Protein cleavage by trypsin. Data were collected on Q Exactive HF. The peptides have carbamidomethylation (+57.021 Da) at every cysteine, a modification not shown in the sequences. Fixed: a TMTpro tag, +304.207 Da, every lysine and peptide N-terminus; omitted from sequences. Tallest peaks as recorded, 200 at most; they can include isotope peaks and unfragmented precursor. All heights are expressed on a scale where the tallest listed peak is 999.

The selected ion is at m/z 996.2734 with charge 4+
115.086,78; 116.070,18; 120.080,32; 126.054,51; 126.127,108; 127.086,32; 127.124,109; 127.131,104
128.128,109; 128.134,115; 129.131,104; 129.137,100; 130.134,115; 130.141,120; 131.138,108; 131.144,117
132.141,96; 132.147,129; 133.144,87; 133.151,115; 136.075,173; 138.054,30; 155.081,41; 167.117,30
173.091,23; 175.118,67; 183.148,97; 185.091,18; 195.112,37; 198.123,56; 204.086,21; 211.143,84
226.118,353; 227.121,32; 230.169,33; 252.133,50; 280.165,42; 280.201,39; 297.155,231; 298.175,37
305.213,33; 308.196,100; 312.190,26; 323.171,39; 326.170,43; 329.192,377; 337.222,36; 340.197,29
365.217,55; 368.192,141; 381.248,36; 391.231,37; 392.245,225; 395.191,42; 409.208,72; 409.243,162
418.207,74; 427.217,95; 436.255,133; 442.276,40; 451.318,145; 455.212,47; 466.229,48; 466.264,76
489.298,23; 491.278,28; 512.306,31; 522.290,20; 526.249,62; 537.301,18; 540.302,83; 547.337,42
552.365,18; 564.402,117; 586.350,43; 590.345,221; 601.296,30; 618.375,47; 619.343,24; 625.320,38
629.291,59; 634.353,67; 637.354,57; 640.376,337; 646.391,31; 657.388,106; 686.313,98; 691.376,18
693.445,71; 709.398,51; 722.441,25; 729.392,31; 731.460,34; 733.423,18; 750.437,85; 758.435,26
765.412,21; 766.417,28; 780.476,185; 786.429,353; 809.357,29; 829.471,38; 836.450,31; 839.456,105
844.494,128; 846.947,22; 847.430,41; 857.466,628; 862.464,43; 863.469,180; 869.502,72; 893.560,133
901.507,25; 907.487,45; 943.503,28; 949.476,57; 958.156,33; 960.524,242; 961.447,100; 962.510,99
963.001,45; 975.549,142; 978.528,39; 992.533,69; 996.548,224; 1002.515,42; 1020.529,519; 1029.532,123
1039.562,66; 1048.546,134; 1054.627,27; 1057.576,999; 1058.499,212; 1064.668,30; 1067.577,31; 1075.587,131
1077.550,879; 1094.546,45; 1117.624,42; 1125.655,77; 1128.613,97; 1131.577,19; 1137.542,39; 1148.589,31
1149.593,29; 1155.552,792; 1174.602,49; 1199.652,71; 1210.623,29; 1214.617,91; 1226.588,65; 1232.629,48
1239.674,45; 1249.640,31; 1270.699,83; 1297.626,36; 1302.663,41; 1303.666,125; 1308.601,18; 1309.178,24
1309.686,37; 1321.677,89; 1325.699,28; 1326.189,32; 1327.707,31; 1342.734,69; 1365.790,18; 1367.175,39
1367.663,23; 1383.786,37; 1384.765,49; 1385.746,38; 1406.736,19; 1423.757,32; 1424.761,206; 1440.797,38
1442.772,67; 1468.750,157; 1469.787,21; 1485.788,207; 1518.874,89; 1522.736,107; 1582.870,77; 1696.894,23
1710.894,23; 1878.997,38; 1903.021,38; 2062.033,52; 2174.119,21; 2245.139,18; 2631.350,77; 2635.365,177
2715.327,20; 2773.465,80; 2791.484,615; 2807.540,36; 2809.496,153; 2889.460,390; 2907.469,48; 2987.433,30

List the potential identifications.
#1 SPPAEAYGPPLTPQPLPLSELPQAAPPPGS[+79.9663]PTLPGR, probability 99%

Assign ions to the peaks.
126.127 reporter ion
127.086 int(GP-CO)
127.124 reporter ion
127.131 reporter ion
128.128 reporter ion
128.134 reporter ion
129.131 reporter ion
129.137 reporter ion
130.134 reporter ion
130.141 reporter ion
131.138 reporter ion
131.144 reporter ion
132.141 reporter ion
132.147 reporter ion
133.144 reporter ion
133.151 reporter ion
136.075 immonium Y
155.081 int(GP)
167.117 int(PP-CO)
175.118 y1
183.148 int(PL-CO)
195.112 int(PP)
198.123 int(PQ-CO)
211.143 int(PL)
226.118 int(PQ)
227.121 int(PQ) M+1
252.133 int(GPP)
280.165 int(PLS-H2O)
297.155 int(PQA)
298.175 int(PLS)
305.213 cleaved tag
308.196 int(PPL)
312.190 int(PLT)
323.171 int(PQP)
329.192 y3
365.217 int(GPPL)
368.192 int(PQAA)
392.245 b1
395.191 int(PPAE)
409.243 int(PPLT)
427.217 int(PLSE)
436.255 int(PQPL)
442.276 y4
466.229 int(PPAEA)
466.264 int(PTLPG)
489.298 b2
537.301 int(PLTPQ)
540.302 int(PLSEL)
586.350 b3
629.291 int(PPAEAY)
634.353 int(PPLTPQ)
637.354 int(PLPLSE)
640.376 y6
646.391 int(PQPLPL)
657.388 b4
709.398 y7-H3PO4
758.435 a5
766.417 y8-H3PO4
786.429 b5
829.471 a6
839.456 b6-H2O
857.466 b6
863.469 y9-H3PO4
960.524 y10-H3PO4
961.447 y9
992.533 a7
1002.515 b7-H2O
1020.529 b7
1057.576 y11-H3PO4
1058.499 y10
1077.550 b8
1128.613 y12-H3PO4
1137.542 y11-H2O
1155.552 y11
1174.602 b9
1199.652 y13-H3PO4
1226.588 y12
1297.626 y13
1327.707 y14-H3PO4
1424.761 y15-H3PO4
1485.788 b12
1522.736 y15
1710.894 b14
1903.021 b16-H2O
2062.033 y20
2807.540 y28-H3PO4
2809.496 b25-H2O

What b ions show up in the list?
b1, b2, b3, b4, b5, b6, b7, b8, b9, b12 and b14.

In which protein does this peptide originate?
MKL1-elongated derivative of yield protein (MELODY, T2HRH7), residues 885 to 920; the same sequence is also encoded elsewhere (other genes: 2).